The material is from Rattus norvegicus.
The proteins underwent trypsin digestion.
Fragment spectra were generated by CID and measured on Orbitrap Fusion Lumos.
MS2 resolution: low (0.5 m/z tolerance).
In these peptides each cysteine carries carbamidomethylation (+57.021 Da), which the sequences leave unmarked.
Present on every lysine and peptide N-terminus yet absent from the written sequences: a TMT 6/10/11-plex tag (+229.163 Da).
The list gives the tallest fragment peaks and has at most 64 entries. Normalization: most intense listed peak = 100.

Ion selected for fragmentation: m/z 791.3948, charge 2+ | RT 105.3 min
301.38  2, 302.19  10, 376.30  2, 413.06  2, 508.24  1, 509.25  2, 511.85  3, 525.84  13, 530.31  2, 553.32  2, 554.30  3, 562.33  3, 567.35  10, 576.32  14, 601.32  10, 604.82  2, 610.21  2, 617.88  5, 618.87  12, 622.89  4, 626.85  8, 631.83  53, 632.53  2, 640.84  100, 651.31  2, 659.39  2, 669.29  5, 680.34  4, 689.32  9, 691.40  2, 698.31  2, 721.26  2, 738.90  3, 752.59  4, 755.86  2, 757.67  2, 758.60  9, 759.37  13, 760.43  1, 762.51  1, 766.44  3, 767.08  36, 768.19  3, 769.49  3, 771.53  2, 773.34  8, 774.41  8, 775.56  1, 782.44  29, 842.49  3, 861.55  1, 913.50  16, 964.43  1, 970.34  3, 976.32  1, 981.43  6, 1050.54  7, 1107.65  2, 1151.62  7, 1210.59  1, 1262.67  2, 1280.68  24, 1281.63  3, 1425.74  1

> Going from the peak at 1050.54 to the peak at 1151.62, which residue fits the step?
A gap of 101.08 fits threonine (T), residue mass 101.05.

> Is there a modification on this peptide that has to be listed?
No, none.

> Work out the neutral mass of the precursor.
Result 1580.775 Da; calc: (m/z − 1.00728) × 2.

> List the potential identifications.
AAGTAPSGAHTEPW (confidence 99%)

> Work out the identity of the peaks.
y2 (302.19), b10++ (525.84), b4 (530.31), b11-H2O++ (567.35), b11++ (576.32), b5 (601.32), b12-H2O++ (631.83), b12++ (640.84), y5 (669.29), b6-H2O (680.34), b13++ (689.32), precursor-H2O++ (782.44), b8 (842.49), b9 (913.50), y9 (981.43), b10 (1050.54), b11 (1151.62), b12-H2O (1262.67), b12 (1280.68)

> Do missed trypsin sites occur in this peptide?
Count: 0.

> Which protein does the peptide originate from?
Iodotyrosine deiodinase 1 (Iyd, Q5BK17), residues 118 to 131.